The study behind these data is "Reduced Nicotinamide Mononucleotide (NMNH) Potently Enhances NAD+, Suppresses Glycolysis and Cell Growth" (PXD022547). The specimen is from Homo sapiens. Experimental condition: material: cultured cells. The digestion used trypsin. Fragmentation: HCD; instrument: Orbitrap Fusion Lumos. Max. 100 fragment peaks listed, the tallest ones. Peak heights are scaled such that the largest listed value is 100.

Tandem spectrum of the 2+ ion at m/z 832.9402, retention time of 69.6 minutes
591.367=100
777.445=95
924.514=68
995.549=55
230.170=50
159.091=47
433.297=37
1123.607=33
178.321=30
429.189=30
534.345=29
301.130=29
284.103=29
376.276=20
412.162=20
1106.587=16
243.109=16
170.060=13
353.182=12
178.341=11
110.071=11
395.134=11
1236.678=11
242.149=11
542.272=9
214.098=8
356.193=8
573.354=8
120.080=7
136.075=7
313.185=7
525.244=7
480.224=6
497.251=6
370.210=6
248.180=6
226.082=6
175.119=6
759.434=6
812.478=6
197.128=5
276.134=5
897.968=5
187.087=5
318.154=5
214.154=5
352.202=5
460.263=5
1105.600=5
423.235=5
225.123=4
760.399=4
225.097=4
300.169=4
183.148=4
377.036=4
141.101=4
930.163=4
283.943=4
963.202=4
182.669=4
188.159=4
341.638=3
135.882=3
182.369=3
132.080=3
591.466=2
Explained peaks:
y4	591.367
y5	777.445
y6	924.514
y7	995.549
whole tag	230.170
W immonium	159.091
y2	433.297
y8	1123.607
b3	429.189
y3	534.345
b2	301.130
b2-NH3	284.103
y1	376.276
b3-NH3	412.162
y8-NH3	1106.587
int NQ	243.109
int QL	242.149
b4	542.272
int NQL	356.193
y4-H2O	573.354
F immonium	120.080
int LQA	313.185
b4-NH3	525.244
int QLQ	370.210
y5-H2O	759.434
int QL-CO	214.154
y8-H2O	1105.600
Rank 1: WNQLQAFWGTGK[+229.1629], 99%
Modifications: a TMT 6/10/11-plex tag on K12
Formula: C76[13C]4H114N19[15N]O19
Monoisotopic mass: 1663.8674 Da
From protein: Nucleoporin p54 (NUP54, Q7Z3B4)
Location: 141-152
Precursor neutral mass: 1663.866 Da
Residues whose order the peaks leave open: W1-N2